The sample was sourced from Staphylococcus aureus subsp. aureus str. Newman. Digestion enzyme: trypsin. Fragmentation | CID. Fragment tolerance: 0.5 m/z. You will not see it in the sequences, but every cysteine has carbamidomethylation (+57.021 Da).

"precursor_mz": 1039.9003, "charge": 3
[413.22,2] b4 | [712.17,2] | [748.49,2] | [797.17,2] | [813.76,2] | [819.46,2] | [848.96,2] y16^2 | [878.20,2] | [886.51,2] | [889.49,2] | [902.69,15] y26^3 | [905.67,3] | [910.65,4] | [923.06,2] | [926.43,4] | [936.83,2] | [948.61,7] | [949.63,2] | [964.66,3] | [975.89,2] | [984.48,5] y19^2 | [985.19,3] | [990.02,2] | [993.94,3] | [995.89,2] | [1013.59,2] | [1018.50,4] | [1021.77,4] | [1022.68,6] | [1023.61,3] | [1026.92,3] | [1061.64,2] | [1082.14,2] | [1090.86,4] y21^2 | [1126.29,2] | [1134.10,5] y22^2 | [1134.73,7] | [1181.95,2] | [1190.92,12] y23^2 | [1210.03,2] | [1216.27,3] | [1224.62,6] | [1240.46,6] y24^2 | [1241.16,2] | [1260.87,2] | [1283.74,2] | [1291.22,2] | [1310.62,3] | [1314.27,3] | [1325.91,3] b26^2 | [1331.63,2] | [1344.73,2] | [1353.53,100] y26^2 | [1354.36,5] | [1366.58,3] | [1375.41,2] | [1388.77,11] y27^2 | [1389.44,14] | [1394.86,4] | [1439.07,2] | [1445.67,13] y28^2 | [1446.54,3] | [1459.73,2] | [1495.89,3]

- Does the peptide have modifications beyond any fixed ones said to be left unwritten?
  Yes. To report: a heavy SILAC label on K30.

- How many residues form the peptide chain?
  30 residues.

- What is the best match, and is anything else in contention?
  - VEIAPEVLSVIASIATSEVEGITGHFAELK(+8): 0.99

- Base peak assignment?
  The identity of the m/z 1353.53 peak is y26^2: the last 26 residues (PEVLSVIASIATSEVEGITGHFAELK), charge 2+.

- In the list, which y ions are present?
  y16, y19, y21, y22, y23, y24, y26, y27 and y28.

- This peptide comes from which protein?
  Uncharacterized protein (NWMN_1430, A0A0H3KGP0), residues 15 to 44.

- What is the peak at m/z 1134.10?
  m/z 1134.10 is identified as y22^2, representing the last 22 residues (SVIASIATSEVEGITGHFAELK), charge 2+.